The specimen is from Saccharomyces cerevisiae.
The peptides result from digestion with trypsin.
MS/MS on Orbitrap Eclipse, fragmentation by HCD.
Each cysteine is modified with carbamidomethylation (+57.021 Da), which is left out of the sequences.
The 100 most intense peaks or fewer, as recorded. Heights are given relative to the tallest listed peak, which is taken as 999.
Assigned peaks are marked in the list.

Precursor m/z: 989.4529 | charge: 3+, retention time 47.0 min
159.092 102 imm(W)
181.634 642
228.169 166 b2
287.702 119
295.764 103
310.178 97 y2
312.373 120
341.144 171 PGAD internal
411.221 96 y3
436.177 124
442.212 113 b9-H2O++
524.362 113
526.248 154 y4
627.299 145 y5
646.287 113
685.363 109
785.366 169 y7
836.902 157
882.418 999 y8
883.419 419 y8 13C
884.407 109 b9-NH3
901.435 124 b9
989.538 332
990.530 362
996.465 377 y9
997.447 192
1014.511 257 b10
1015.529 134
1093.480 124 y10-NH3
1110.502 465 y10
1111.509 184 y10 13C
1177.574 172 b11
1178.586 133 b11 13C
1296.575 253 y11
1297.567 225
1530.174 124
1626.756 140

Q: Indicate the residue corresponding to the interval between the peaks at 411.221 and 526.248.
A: The observed gap, 115.027, agrees with the residue mass of aspartate (D), 115.027.

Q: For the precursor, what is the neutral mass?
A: Taking the proton mass 1.00728 off the m/z and then multiplying by 3 gives 2965.337 Da.

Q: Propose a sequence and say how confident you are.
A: VKPGADEGFIYYDNTWNNPSATDTYK
ID confidence: 99%

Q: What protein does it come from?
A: Peroxisomal membrane protein PEX31 (PEX31, P53203), residues 359 to 384.

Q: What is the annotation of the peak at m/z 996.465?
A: The peak at m/z 996.465 belongs to y9, i.e. the last 9 residues (NPSATDTYK), charge 1+.

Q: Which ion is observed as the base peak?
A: At m/z 882.418: y8, corresponding to the last 8 residues (PSATDTYK), charge 1+.